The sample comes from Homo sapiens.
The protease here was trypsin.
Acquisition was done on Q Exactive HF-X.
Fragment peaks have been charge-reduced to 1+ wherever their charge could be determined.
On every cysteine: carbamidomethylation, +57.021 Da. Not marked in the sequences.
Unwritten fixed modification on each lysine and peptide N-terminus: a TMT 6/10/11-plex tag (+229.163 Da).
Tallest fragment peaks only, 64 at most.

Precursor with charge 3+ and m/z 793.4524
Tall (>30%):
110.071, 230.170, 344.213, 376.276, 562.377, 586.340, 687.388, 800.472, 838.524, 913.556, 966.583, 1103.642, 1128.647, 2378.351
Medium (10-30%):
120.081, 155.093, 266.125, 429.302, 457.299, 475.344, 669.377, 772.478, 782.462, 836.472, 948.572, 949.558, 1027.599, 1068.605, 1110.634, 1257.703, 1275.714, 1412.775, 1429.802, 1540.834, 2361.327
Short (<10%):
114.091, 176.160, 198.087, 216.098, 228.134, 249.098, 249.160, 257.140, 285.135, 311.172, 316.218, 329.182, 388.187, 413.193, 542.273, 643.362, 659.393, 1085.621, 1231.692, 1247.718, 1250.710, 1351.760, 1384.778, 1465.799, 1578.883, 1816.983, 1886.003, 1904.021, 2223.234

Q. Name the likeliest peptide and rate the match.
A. NIETIINTFHQYSVKL [near certain, 99%]

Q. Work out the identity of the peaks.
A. 110.071 = imm H, 114.091 = y1-H2O, 120.081 = imm F, 198.087 = internal NT-H2O, 216.098 = internal NT, 228.134 = internal IN, 230.170 = intact tag, 257.140 = internal FH-CO, 266.125 = internal HQ, 285.135 = internal FH, 311.172 = internal INT-H2O, 316.218 = a1, 329.182 = internal INT, 344.213 = b1, 413.193 = internal FHQ, 429.302 = a2, 457.299 = b2, 586.340 = b3, 659.393 = a4, 669.377 = b4-H2O, 687.388 = b4, 772.478 = a5, 782.462 = b5-H2O, 800.472 = b5, 838.524 = y5, 913.556 = b6, 948.572 = y6-H2O, 949.558 = y6-NH3, 966.583 = y6, 1027.599 = b7, 1085.621 = y7-H2O, 1103.642 = y7, 1110.634 = b8-H2O, 1128.647 = b8, 1247.718 = a9, 1250.710 = y8, 1257.703 = b9-H2O, 1275.714 = b9, 1351.760 = y9, 1384.778 = a10, 1412.775 = b10, 1465.799 = y10, 1540.834 = b11, 1578.883 = y11, 2378.351 = precursor